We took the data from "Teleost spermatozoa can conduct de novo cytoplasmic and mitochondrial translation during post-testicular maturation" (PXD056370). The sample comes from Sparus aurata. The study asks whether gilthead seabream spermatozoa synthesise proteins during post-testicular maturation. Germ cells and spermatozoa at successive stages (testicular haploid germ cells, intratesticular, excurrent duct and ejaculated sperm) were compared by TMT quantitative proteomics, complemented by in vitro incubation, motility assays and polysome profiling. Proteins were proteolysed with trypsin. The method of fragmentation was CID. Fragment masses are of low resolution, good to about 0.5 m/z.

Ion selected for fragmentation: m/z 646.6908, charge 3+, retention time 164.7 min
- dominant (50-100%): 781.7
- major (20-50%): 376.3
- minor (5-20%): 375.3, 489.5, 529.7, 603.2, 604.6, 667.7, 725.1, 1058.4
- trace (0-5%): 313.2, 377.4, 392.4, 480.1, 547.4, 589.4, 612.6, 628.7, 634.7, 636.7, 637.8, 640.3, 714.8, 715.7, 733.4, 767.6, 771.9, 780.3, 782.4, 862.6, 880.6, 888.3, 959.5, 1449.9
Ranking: {"[+229.1629]-ADMVIEAVFEDIK[+229.1629]": 0.99}
Modified residues: a TMT 6/10/11-plex tag on the N-terminus and a TMT 6/10/11-plex tag on K13 | Elemental formula: C82[13C]8H146N16[15N]2O26S | Calculated mass: 1937.0585 Da | Explained intensity: 87% | Neutral mass: 1937.051 Da | Residues whose order the peaks leave open: A1-M3, V4-E6
Assigned peaks:
376.3,y1
377.4,y1 isotope
489.5,y2
529.7,b8++
547.4,b3
603.2,b9++
604.6,y3
667.7,b10++
725.1,b11++
733.4,y4
781.7,b12++
880.6,y5
888.3,b6
959.5,b7
1058.4,b8